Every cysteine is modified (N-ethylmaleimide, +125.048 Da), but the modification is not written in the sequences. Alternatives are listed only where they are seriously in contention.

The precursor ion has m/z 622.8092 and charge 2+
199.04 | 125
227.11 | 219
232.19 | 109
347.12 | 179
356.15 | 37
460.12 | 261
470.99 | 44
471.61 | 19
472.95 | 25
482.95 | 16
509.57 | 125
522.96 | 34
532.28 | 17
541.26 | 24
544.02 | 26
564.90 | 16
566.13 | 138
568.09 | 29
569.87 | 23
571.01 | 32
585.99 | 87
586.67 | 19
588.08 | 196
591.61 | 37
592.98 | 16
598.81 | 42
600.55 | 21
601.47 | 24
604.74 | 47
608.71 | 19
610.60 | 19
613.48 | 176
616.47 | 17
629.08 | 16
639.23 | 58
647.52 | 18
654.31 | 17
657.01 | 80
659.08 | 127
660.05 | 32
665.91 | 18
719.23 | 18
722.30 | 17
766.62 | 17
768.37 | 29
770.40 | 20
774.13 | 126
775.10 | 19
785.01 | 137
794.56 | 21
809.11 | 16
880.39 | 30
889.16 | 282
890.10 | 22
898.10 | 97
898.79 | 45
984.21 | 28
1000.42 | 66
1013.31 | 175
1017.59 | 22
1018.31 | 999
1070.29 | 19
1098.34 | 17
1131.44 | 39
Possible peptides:
1. ILEDDAQLDGR 99%
Bond coverage: 10 of 10
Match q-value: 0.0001
Order not shown by the fragments: none
Explained peaks:
  232.19 y2
  347.12 y3
  460.12 y4
  588.08 y5
  659.08 y6
  774.13 y7
  889.16 y8
  1018.31 y9
  509.57 y9²⁺
  1131.44 y10
  566.13 y10²⁺
  227.11 b2
  356.15 b3
  470.99 b4
  585.99 b5
  657.01 b6
  785.01 b7
  898.10 b8
  1013.31 b9
  1070.29 b10
  571.01 y5-NH3
  568.09 b5-H2O
  639.23 b6-H2O
  880.39 b8-H2O
  199.04 a2
  613.48 prec-H2O²⁺
  660.05 y6 isotope
  775.10 y7 isotope
  890.10 y8 isotope

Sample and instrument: Digest: trypsin. Fragmentation was carried out by CID, with Orbitrap Fusion Lumos as the instrument. Fragment masses are of low resolution, good to about 0.5 m/z.